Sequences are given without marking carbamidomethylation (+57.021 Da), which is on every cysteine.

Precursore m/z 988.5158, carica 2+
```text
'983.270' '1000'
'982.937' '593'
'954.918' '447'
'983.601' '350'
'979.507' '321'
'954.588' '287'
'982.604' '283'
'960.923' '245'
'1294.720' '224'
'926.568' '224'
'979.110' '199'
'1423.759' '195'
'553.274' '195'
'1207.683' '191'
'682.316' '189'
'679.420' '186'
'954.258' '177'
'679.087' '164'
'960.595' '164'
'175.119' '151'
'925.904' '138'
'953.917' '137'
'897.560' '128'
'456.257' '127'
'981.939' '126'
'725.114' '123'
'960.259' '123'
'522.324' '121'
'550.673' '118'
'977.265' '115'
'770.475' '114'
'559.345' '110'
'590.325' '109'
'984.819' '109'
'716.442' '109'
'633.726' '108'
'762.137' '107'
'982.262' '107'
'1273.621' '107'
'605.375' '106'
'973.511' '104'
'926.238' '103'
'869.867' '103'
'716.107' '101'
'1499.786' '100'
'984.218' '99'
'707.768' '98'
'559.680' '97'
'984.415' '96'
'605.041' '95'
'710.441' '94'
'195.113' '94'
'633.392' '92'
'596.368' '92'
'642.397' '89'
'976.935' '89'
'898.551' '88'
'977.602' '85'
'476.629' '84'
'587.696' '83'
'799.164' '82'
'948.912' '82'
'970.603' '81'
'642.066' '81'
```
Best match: (-17.03)-QGLRDESPIFFILSNTR - 90%
Calculated mass: 1975.0163 Da
Share of listed intensity explained: 17%
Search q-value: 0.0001
Species: Synechocystis sp.
Observed mass: 1975.017 Da
Order taken from the database: Q1-D5, P8-F11, S14-T16
Ion assignments:
ion	m/z
y1+	175.119
y5+	590.325
y10+	1207.683
y11+	1294.720
y12+	1423.759
b5+	553.274
b6+	682.316
b11+	1273.621
b13+	1499.786
prec-H2O++	979.507

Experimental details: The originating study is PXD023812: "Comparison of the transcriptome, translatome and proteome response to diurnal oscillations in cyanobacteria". The sample was sourced from Synechocystis sp. PCC 6803 substr. GT-I. The sample: strain: PCC 6803 substrain GT-I; material: cells; medium: BG-11; setting: turbidostat photobioreactor, artificial day-night light regime, 7% CO2. Proteins were proteolysed with trypsin. Fragmentation by HCD; spectra measured on Q Exactive HF.